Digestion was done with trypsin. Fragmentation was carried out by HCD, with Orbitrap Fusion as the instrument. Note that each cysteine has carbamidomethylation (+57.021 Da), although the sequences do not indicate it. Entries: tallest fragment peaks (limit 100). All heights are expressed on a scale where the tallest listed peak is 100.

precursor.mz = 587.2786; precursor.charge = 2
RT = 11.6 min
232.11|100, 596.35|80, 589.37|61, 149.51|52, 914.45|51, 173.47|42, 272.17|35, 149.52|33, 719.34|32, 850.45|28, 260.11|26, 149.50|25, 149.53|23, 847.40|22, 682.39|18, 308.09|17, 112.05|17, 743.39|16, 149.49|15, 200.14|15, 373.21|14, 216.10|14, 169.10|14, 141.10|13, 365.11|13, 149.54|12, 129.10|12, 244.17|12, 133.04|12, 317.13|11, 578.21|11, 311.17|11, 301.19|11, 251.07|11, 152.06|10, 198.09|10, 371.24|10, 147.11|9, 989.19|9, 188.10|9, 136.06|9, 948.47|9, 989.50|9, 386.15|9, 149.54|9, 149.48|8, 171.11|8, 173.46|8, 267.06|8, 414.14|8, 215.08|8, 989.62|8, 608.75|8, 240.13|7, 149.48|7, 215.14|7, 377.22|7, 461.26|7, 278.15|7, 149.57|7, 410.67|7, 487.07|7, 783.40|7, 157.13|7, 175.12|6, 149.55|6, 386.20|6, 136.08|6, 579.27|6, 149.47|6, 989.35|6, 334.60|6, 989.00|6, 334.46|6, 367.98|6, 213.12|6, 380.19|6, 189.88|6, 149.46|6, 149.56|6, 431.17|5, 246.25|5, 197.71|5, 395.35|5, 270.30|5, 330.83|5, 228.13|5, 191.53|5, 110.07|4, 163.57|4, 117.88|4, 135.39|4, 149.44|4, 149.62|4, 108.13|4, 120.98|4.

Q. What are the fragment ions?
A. 232.11 a2, 596.35 y6, 914.45 y9, 272.17 y2, 850.45 y9-CH4SO, 260.11 b2, 743.39 y7, 133.04 a1, 317.13 b3, 578.21 b5, 371.24 y3, 414.14 b4-NH3, 175.12 y1, 431.17 b4, 228.13 internal GAV

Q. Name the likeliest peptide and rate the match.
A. CVGNM(+15.99)PGAVPR
Probability: 0.99

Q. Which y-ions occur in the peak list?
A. y1, y2, y3, y6, y7 and y9.